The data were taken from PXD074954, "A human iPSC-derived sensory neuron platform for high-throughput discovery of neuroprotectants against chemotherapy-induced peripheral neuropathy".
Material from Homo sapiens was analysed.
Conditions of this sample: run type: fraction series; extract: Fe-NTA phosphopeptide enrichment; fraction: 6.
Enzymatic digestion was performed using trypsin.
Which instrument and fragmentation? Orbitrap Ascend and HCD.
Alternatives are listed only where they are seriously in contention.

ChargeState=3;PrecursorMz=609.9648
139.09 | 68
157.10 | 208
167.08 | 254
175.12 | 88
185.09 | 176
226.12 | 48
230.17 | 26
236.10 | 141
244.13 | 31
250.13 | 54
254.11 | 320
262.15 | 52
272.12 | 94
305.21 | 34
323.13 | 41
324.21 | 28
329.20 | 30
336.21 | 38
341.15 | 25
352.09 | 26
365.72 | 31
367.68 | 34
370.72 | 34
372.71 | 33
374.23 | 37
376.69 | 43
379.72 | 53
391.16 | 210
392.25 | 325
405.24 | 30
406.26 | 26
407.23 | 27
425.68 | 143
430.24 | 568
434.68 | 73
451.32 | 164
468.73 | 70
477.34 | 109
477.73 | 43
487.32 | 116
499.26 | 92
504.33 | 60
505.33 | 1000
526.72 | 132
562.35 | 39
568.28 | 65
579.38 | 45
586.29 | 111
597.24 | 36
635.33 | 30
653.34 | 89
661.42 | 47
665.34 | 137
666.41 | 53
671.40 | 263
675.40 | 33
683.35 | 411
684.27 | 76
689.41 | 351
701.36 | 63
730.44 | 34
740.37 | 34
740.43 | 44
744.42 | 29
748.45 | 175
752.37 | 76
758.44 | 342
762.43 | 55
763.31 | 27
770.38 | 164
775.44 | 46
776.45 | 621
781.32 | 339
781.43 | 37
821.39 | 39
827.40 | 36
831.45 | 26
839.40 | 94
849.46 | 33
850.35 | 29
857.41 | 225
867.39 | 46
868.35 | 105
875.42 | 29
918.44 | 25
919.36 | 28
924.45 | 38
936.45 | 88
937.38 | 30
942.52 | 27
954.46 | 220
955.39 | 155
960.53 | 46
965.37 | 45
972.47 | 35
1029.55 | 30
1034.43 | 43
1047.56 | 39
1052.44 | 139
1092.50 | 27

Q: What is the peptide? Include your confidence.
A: (+304.21)-SLPSSPSSPSS(+79.97)PASR
ID confidence: firm

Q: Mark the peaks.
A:
157.10	internal PS-28
167.08	internal PS-18
175.12	y1
185.09	internal PS
250.13	y5-98^2
254.11	internal PSS-18
262.15	y2
272.12	internal PSS
305.21	cleaved tag
352.09	internal PSS(+79.97)
391.16	y7^2
392.25	b1
425.68	y8-18^2
430.24	y4
434.68	y8^2
477.34	a2
477.73	y10-98^2
487.32	b2-18
499.26	y5-98
505.33	b2
526.72	y10^2
586.29	y6-98
597.24	y5
661.42	a4
671.40	b4-18
683.35	y7-98
684.27	y6
689.41	b4
748.45	a5
758.44	b5-18
763.31	y7-18
770.38	y8-98
776.45	b5
781.32	y7
850.35	y8-18
857.41	y9-98
868.35	y8
937.38	y9-18
942.52	b7-18
954.46	y10-98
955.39	y9
960.53	b7
1029.55	b8-18
1034.43	y10-18
1047.56	b8
1052.44	y10

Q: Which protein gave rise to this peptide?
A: Synphilin-1 (SNCAIP, Q9Y6H5), residues 556 to 570.